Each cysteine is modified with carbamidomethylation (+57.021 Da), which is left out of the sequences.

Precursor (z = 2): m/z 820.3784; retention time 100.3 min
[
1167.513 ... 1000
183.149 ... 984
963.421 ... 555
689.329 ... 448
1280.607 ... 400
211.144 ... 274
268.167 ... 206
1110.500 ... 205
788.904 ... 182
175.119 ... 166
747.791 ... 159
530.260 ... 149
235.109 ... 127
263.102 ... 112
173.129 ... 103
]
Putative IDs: {"FDPLGFTDDIDQEK": "high, 90%"}
Mods: none; Calculated mass: 1638.7413 Da; Error: +0.6 ppm; Intensity explained: 88%; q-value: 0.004; From protein: Fucoxanthin chlorophyll a/c light-harvesting protein, major type (Lhcf7, B8BX93); Neutral mass: 1638.742 Da; Specificity: one end was not made by the enzyme
Explained peaks: {"int PL-CO": 183.149, "int PL": 211.144, "a2": 235.109, "b2": 263.102, "int PLG": 268.167, "b5": 530.260, "y12^2": 689.329, "y8": 963.421, "y9": 1110.500, "y10": 1167.513, "y11": 1280.607}

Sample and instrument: Sample details: organism: Thalassiosira pseudonana; strain: CCMP1335; material: whole cells; treatment: cobalt added (no zinc); time: log phase; medium: EDTA-buffered trace metal seawater medium. Digestion was done with trypsin. The instrument was Q Exactive.